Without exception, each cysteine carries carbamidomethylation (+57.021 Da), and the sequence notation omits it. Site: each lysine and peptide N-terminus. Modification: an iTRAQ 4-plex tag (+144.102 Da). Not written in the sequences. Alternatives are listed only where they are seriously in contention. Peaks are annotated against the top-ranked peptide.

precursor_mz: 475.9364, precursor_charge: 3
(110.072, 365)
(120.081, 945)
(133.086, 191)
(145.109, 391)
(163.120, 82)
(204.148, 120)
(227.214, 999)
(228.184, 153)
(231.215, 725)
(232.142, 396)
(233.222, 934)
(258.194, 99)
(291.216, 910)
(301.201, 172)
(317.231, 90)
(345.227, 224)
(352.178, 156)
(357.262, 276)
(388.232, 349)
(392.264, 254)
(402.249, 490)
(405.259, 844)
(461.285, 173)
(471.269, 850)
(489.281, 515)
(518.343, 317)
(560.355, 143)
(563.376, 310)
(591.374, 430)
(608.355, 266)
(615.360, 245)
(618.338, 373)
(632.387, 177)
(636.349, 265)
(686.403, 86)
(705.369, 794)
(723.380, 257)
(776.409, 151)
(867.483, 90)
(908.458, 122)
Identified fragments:
| m/z | ion |
|---|---|
| 291.216 | y1 +K |
| 405.259 | y2 +N |
| 518.343 | y3 +L |
| 632.387 | y4 +N |
| 232.142 | b1 +S |
| 345.227 | b2 +I |
| 402.249 | b3 +G |
| 489.281 | b4 +S |
| 636.349 | b5 +F |
| 723.380 | b6 +S |
| 908.458 | b8 +AN |
| 388.232 | y2-NH3 |
| 615.360 | y4-NH3 |
| 686.403 | y5-NH3 |
| 471.269 | b4-H2O |
| 618.338 | b5-H2O |
| 705.369 | b6-H2O |
| 776.409 | b7-H2O |
| 204.148 | a1 |
| 317.231 | a2 |
| 461.285 | a4 |
| 608.355 | a5 |
| 120.081 | imm. F |
| 145.109 | tag ion |
Peptide matches: {"SIGSFSANLNK": "near certain, 99%"}
Mods: only the fixed ones
Chemical formula: C57[13C]6H104N16[15N]2O19
Precursor mass error: +0.5 ppm
Matched intensity: 63%
Bond coverage: 10 of 10
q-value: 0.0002
Protein: Glutaredoxin (grxB, A0A1D3FCT4)
Organism: Neisseria gonorrhoeae
Order not shown by the fragments: none

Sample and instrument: Sample species: Neisseria gonorrhoeae. Digestion was done with trypsin. The experiment used Q Exactive as its mass spectrometer.